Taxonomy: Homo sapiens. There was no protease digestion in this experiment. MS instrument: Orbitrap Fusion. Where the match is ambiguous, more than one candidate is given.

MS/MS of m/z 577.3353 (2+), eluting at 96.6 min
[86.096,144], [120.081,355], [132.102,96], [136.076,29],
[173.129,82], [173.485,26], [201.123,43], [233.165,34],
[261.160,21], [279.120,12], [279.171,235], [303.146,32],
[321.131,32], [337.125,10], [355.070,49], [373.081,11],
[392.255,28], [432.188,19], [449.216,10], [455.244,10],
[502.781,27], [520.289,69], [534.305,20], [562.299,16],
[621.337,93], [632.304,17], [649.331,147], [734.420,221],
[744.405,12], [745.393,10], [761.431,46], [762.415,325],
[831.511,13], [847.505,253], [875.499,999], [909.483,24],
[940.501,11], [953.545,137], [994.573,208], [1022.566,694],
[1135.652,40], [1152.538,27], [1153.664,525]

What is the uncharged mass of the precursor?
From (m/z − 1.00728) × 2 we get 1152.656 Da.

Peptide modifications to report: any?
No, there is none to report.

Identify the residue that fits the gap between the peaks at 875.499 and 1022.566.
That is a gap of 147.067, so it matches phenylalanine (F) (residue mass 147.068).

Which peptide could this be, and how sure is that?
SLYREILFL
Confidence in the match: 0.99

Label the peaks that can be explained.
86.096 immonium L/I; 120.081 immonium F; 132.102 y1+; 136.076 immonium Y; 173.129 a2+; 201.123 b2+; 261.160 y2-H2O+; 279.171 y2+; 392.255 y3+; 449.216 int YRE; 502.781 b8-H2O++; 520.289 b4+; 562.299 int LYRE; 621.337 a5+; 632.304 b5-NH3+; 649.331 b5+; 734.420 a6+; 744.405 b6-H2O+; 745.393 b6-NH3+; 762.415 b6+; 847.505 a7+; 875.499 b7+; 953.545 y7+; 994.573 a8+; 1022.566 b8+; 1153.664 precursor+

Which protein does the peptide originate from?
DENN domain-containing protein 4C (DENND4C, Q5VZ89), residues 1844 to 1852 (not unique: other genes encoding it, 1).

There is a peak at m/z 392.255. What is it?
That's y3+ at m/z 392.255, in other words the last 3 residues (LFL), charge 1+.

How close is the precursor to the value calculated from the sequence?
Error in ppm: +1.5 (calculated m/z 577.3344).